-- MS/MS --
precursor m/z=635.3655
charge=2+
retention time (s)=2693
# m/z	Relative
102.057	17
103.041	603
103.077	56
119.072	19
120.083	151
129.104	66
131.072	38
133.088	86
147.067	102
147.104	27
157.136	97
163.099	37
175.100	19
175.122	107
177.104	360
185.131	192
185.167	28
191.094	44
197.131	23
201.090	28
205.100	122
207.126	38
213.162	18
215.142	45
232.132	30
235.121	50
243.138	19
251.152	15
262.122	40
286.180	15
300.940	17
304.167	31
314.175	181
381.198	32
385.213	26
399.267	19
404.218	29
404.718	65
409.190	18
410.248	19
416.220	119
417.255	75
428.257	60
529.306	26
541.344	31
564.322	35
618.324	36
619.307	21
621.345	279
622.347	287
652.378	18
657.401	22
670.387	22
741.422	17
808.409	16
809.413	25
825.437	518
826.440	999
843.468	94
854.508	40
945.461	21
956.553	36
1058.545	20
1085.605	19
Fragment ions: 102.06 imm E | 157.14 a2 | 185.13 b2 | 201.09 AE internal | 215.14 EI-CO internal | 232.13 y2 | 243.14 EI internal | 286.18 a3 | 314.18 b3 | 385.21 y7-NH3 2+ | 416.22 y4 | 428.26 IGEK internal | 529.31 y5 | 657.40 y6 | 741.42 b7 | 826.44 y8-NH3 | 843.47 y8 | 854.51 b8 | 956.55 y9 | 1085.61 y10
Matches: {"LAEIGEKLPSNV": "high, 99%"}
PTMs: none
Calculated mass: 1268.6976 Da
Intensity explained: 36%
Bonds covered: 7 of 11
Protein: tRNA uridine(34) hydroxylase (trhO, A0A2R8A1M9)
Protein positions: 310-321
Precursor neutral mass: 1268.716 Da

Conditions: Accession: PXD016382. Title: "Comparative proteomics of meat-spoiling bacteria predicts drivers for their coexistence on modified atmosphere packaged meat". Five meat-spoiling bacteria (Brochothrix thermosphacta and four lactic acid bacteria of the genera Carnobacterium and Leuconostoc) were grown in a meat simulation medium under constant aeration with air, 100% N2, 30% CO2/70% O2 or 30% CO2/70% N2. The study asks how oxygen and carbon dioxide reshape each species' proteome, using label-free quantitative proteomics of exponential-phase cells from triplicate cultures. Sample details: material: bacterial cells; medium: meat simulation medium; time: exponential growth phase. Protein cleavage by trypsin. These are HCD spectra acquired on Q Exactive HF-X.